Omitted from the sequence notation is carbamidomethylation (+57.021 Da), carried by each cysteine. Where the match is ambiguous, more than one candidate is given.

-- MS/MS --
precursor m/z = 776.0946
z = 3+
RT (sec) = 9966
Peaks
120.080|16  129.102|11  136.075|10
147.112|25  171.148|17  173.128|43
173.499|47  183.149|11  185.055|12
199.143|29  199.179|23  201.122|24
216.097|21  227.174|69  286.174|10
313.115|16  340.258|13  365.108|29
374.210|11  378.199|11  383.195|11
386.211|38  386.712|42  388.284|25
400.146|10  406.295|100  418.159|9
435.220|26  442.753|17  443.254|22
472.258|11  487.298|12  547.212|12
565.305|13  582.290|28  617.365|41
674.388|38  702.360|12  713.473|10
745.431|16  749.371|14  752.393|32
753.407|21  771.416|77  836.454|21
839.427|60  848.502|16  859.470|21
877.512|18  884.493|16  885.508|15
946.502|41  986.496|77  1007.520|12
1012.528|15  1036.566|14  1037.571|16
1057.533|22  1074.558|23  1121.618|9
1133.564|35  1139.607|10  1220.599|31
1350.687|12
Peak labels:
m/z 147.11: y1
m/z 674.39: y6
m/z 745.43: y7
m/z 859.47: y8
m/z 946.50: y9
m/z 1074.56: y10
m/z 199.14: b2
m/z 286.17: b3
m/z 129.10: y1-H2O
m/z 1057.53: y10-NH3
m/z 1012.53: y20-NH3²⁺
m/z 1121.62: b12-H2O
m/z 171.15: a2
Best candidate: VVSPGIDLSGLTLQSNAPSMLVK [90%]
Mods: none
Theoretical neutral mass: 2325.2614 Da
Mass error: +0.3 ppm
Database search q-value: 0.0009
Measured neutral mass: 2325.262 Da
Order not fixed by the main ion series: P4-L13, P18-V22

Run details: The specimen is from Mus musculus. Digested with trypsin. Tandem mass spectra were obtained on Orbitrap Fusion Lumos by means of HCD fragmentation.